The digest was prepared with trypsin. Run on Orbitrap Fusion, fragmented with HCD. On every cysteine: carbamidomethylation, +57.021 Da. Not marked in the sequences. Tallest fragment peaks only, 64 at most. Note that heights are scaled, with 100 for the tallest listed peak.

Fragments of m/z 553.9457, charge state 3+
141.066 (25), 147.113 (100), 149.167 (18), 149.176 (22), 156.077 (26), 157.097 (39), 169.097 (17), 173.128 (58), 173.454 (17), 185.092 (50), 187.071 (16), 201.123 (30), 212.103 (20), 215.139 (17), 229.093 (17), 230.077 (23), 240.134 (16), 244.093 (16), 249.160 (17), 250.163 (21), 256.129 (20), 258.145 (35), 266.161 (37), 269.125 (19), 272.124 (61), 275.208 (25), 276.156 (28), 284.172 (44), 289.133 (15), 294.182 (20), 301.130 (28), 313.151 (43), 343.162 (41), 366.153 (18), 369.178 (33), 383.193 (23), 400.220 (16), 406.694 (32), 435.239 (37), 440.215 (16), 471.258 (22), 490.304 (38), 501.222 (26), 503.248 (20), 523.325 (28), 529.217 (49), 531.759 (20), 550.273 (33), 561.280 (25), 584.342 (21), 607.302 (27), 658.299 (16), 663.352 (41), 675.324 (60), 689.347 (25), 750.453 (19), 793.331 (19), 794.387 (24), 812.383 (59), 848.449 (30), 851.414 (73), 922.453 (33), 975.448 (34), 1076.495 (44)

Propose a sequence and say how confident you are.
KGVDALTYHNNYHK (near certain, 99%)

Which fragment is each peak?
| m/z | ion |
|---|---|
| 147.11 | y1 +K |
| 284.17 | y2 +H |
| 561.28 | y4 +NY |
| 675.32 | y5 +N |
| 812.38 | y6 +H |
| 406.69 | y6^2 |
| 975.45 | y7 +Y |
| 1076.50 | y8 +T |
| 400.22 | b4 |
| 471.26 | b5 +A |
| 584.34 | b6 +L |
| 848.45 | b8 +TY |
| 607.30 | b11^2 +HNN |
| 266.16 | y2-18 |
| 658.30 | y5-17 |
| 169.10 | b2-17 |
| 383.19 | b4-17 |
| 272.12 | int GVD |
| 343.16 | int GVDA |
| 366.15 | int HNN |
| 529.22 | int YHNN |

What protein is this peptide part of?
Transcriptional regulator, MarR family (HMPREF0397_0330, D5RAU5), residues 99 to 112.

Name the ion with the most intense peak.
m/z 147.113 = y1; the last residue (K), charge 1+.